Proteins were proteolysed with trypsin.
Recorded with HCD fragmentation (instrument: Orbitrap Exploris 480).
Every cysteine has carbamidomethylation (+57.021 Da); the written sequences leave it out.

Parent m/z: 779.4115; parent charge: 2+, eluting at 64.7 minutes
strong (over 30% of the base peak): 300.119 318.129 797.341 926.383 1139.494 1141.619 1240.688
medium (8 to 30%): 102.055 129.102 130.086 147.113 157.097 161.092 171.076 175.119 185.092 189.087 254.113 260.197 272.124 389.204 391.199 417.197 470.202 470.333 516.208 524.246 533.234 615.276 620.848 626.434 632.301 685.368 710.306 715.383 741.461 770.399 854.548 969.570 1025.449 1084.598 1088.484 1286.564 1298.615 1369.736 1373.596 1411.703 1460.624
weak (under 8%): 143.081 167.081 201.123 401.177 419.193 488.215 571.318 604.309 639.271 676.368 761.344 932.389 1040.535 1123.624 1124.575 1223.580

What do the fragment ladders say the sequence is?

The precursor appears at m/z 779.4115 with charge 2+; its neutral mass is 1556.808 Da.

y series, read from the C-terminus, beginning at water plus a proton (19.018):
y1 147.113: +128.095 = K
y2 260.197: +113.084 = L/I
y4 470.333: +210.136 = a gap consistent with L/I + P
y5 626.434: +156.101 = R
y6 741.461: +115.027 = D
y7 854.548: +113.087 = L/I
y8 969.570: +115.022 = D
y9 1084.598: +115.028 = D
y10 1141.619: +57.021 = G
y11 1240.688: +99.069 = V
y12 1369.736: +129.048 = E
What is left from the last y ion to MH+: 188.08 = a gap consistent with G + M, or S + T

b ions in order from the N-terminus, measured from a proton (1.007):
b2 189.087: +188.080 = a gap consistent with G + M, or S + T
b3 318.129: +129.042 = E
b4 417.197: +99.068 = V
b 932.389: +515.192 = unidentified residues
b 1088.484: +156.095 = R
b 1298.615: +210.131 = a gap consistent with L/I + P
b 1411.703: +113.088 = L/I
Taking water and the last b ion from MH+ leaves 128.10 = K

The steps fix [188.080]EVGDDLDR[210.131]LK, where a mass stands for residues that they leave open. Read L as L or I.

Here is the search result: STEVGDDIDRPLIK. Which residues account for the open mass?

The gap of 188.080 is ST, calculated 188.080.
The gap of 210.131 is PL, calculated 210.137.
Peptide mass: 1556.805 Da (calculated).

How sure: 0.99
Assigned peaks: 147.113 y1; 260.197 y2; 470.333 y4; 626.434 y5; 741.461 y6; 854.548 y7; 969.570 y8; 1084.598 y9; 1141.619 y10; 571.318 y10^2+; 1240.688 y11; 620.848 y11^2+; 1369.736 y12; 685.368 y12^2+; 189.087 b2; 318.129 b3; 417.197 b4; 932.389 b9; 1088.484 b10; 1298.615 b12; 1411.703 b13; 129.102 y1-H2O; 130.086 y1-NH3; 676.368 y12-H2O^2+; 171.076 b2-H2O; 300.119 b3-H2O; 161.092 a2; 389.204 a4; 770.399 precursor-H2O^2+; 157.097 internal-VG; 102.055 E immonium
Apparently also in the isolation window: PSSFNVESADGYER, charge 2, m/z 779.35; its peaks: 175.119 y1; 185.092 b2; 272.124 b3; 419.193 b4; 524.246 y4; 533.234 b5; 632.301 b6; 639.271 y5; 710.306 y6; 761.344 b7; 797.341 y7; 926.383 y8; 1025.449 y9; 1139.494 y10; 1286.564 y11; 1373.596 y12; 1460.624 y13